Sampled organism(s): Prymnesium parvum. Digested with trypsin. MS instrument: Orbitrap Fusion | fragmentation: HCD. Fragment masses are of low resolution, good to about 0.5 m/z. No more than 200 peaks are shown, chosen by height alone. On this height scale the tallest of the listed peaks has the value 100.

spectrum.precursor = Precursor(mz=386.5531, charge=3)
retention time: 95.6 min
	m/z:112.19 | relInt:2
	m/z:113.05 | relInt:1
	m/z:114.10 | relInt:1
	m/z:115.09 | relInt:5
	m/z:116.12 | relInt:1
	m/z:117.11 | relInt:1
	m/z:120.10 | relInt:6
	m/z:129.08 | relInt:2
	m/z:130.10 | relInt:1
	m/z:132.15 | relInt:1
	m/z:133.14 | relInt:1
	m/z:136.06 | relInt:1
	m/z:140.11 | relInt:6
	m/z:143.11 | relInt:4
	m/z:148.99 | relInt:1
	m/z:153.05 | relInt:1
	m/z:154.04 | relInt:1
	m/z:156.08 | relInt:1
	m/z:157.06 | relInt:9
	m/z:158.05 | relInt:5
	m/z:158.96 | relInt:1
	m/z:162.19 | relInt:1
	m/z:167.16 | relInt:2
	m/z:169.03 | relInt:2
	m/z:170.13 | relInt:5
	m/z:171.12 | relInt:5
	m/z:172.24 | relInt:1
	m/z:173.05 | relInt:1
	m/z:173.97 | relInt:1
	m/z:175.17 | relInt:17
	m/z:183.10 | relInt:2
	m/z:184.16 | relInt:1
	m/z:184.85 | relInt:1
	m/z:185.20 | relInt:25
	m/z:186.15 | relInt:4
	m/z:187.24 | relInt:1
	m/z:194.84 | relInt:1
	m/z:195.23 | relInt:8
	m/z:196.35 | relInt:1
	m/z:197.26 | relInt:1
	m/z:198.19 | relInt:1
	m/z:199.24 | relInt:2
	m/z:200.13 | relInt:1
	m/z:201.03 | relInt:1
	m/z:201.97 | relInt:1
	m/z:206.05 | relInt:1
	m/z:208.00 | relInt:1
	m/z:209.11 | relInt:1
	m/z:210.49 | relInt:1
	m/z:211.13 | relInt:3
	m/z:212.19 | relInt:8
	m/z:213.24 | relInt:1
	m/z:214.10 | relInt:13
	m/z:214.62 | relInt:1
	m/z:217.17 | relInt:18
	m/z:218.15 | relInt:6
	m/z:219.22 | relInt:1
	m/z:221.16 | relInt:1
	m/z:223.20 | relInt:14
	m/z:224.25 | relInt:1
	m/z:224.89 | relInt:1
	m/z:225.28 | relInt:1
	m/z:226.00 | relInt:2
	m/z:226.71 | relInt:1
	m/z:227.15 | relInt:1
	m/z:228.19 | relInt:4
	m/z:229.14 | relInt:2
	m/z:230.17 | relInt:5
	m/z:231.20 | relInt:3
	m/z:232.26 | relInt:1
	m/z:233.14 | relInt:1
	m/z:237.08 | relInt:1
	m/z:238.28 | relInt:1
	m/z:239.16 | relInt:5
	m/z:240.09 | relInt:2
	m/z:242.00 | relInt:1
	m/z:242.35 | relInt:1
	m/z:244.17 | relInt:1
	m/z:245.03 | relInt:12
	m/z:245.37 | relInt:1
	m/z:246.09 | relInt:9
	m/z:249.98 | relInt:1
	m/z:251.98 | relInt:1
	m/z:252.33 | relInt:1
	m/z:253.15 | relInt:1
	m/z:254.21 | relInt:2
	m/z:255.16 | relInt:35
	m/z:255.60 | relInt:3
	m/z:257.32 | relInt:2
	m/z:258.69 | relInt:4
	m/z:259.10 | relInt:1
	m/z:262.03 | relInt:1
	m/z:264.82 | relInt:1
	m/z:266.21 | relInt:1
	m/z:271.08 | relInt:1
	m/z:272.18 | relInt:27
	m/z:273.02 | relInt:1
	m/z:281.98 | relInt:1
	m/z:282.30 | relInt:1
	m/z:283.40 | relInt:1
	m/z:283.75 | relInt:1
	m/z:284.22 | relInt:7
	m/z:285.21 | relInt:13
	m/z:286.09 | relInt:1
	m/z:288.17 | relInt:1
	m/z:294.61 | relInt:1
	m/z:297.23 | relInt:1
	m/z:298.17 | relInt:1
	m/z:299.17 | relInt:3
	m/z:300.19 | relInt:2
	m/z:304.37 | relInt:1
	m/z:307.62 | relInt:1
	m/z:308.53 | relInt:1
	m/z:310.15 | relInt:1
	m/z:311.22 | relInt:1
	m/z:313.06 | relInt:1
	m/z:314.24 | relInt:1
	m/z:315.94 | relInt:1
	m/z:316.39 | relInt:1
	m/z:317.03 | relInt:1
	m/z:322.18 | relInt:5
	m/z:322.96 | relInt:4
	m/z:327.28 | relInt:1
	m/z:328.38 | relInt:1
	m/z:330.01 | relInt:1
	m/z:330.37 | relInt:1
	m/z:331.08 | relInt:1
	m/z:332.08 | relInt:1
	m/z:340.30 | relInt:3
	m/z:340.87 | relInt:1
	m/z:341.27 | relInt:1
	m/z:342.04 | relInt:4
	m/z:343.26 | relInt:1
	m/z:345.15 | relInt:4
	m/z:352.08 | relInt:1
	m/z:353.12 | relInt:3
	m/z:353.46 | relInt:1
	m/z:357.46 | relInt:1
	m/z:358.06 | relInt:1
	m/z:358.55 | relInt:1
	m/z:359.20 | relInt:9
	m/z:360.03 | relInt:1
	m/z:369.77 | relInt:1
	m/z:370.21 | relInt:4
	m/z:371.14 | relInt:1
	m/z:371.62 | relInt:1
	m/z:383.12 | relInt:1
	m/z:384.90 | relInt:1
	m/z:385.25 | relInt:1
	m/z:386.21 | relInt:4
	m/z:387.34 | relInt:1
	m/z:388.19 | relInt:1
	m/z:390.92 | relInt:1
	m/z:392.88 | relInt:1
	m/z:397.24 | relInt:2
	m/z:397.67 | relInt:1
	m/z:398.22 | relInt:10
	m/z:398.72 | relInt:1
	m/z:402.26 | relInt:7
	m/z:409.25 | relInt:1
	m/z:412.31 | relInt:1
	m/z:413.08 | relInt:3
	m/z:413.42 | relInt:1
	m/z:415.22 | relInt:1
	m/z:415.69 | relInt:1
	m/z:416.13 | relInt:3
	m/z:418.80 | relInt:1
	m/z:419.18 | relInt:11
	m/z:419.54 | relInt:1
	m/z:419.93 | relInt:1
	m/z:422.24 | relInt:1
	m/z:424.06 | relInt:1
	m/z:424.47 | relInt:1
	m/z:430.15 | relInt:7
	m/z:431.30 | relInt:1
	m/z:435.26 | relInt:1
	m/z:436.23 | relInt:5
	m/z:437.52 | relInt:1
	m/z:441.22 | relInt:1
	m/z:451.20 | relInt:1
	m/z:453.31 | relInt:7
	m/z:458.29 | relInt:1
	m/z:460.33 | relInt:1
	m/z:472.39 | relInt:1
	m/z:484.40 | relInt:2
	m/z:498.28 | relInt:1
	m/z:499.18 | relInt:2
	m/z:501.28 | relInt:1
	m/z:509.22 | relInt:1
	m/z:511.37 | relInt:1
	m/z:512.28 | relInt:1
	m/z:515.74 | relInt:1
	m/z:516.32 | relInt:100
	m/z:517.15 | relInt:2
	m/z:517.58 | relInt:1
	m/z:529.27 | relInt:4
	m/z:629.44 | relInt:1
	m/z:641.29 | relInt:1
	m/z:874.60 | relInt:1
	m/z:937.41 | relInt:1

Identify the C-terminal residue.
R, arginine.

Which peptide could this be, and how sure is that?
LAVNMIPFPR, 99%

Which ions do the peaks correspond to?
120.10 Imm-F, 157.06 a2 or y1-H2O, 175.17 y1, 185.20 b2, 254.21 y2-H2O, 255.16 y2-NH3, 258.69 y4 2+, 272.18 y2, 284.22 b3, 398.22 b4, 402.26 y3-NH3, 419.18 y3, 516.32 y4, 517.15 y4 M+1, 529.27 b5

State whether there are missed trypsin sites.
Missed sites: 0.

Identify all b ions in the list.
b2, b3, b4 and b5.